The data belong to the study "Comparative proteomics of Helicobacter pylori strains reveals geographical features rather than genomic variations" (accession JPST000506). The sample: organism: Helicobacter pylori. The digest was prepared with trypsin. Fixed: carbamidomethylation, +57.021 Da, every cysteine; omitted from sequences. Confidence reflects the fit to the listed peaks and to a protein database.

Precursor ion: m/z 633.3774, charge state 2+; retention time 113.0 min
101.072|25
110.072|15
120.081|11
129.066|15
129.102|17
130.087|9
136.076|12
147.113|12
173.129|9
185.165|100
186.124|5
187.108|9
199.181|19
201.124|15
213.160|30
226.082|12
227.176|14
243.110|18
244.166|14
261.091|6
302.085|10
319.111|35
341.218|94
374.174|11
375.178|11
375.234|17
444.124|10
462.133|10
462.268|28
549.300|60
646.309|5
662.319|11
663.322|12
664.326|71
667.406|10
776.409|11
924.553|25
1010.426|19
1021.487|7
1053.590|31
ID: IVEGSLVNIPPK - 0.99
Mods: none | Molecular formula: C58H100N14O17 | Theoretical neutral mass: 1264.7391 Da | Bonds covered: 5 of 11 | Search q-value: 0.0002 | Species: Helicobacter pylori | Stretches of unproven order: I1-V2, G4-I9
Explained peaks:
129.102,y1-H2O
130.087,y1-NH3
147.113,y1
185.165,a2
213.160,b2
244.166,y2
341.218,y3
924.553,y9
1053.590,y10